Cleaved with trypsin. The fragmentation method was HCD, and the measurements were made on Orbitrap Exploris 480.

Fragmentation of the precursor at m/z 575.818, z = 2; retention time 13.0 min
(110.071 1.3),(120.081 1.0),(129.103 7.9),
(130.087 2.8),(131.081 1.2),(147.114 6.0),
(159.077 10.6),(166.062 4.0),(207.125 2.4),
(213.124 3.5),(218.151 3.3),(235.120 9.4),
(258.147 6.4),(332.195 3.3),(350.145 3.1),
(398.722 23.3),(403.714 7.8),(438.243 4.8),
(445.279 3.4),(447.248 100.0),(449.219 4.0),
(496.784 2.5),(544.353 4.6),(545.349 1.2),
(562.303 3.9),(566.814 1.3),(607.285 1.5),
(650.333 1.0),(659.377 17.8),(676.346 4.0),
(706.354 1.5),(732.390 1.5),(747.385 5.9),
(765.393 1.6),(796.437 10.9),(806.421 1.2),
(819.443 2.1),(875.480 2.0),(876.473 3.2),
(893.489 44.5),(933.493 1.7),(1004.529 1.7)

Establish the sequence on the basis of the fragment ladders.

Converting the precursor at m/z 575.818 (2+) to neutral mass gives 1149.621 Da.

y series, reading in from the C-terminus, initial value water plus a proton (19.018):
y1 147.114: +128.096 = K
y2 218.151: +71.037 = A
y3 332.195: +114.044 = N
y4 445.279: +113.084 = L/I
y5 544.353: +99.074 = V
y6 659.377: +115.024 = D
y7 796.437: +137.060 = H
y8 893.489: +97.052 = P
MH+ - last y ion: 257.14 = a mass that would fit E + K, or R + T

With a proton (1.007) as the starting point, the b ladder from the N-terminus reads:
b2 159.077: +158.070 = a mass that would fit A + S, or G + T
b3 258.147: +99.070 = V
b? 607.285: +349.138 = a mass that would fit W + Y
b? 706.354: +99.069 = V
b? 819.443: +113.089 = L/I
b? 933.493: +114.050 = N
b? 1004.529: +71.036 = A
MH+ minus water minus the last b ion: 128.09 = K

The steps fix (158.070 Da)VPHDVLNAK, where a mass stands for residues that they leave open. L stands for leucine or isoleucine, which have the same mass.

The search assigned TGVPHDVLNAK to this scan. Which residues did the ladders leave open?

158.070: TG, 158.069 by calculation
Peptide mass: 1149.614 Da (calculated).

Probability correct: 99%
Peak labels:
110.071: imm(H)
129.103: y1-H2O
130.087: y1-NH3
131.081: a2
147.114: y1
159.077: b2
207.125: int PH-CO
218.151: y2
235.120: int PH
258.147: b3
332.195: y3
350.145: int PHD
398.722: y7++
438.243: y8-H2O++
445.279: y4
447.248: y8++
449.219: int VPHD
496.784: y9++
544.353: y5
562.303: int PHDVL
566.814: parent-H2O++
607.285: b6
659.377: y6
676.346: int PHDVLN
706.354: b7
796.437: y7
819.443: b8
875.480: y8-H2O
893.489: y8
933.493: b9
1004.529: b10